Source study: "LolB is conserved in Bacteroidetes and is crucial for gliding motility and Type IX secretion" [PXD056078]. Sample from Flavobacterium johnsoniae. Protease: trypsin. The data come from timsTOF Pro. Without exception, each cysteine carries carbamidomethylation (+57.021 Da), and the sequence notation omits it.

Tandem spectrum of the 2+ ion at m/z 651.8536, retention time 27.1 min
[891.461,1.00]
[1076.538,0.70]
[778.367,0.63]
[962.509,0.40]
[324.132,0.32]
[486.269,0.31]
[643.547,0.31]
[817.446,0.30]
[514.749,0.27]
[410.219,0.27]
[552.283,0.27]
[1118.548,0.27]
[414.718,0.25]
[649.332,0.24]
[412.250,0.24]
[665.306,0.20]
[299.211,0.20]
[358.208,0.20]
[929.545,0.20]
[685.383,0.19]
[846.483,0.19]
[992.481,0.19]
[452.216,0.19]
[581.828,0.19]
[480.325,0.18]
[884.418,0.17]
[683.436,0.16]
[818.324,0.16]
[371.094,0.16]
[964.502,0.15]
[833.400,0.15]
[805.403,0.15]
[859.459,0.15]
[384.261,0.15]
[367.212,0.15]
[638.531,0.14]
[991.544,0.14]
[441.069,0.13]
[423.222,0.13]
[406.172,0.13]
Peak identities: y3 = 358.208; y4 = 486.269; y5 = 649.332; y6 = 778.367; y7 = 891.461; y8 = 962.509; y9 = 1076.538; b4 = 412.250; b7 = 817.446; a4 = 384.261; internal YQN = 406.172
Peptide: ILNAIEYQNPK, 50%; or IINAIEYQNPK, 50%
The I/L forms fit the peaks equally well.
Measured neutral mass: 1301.693 Da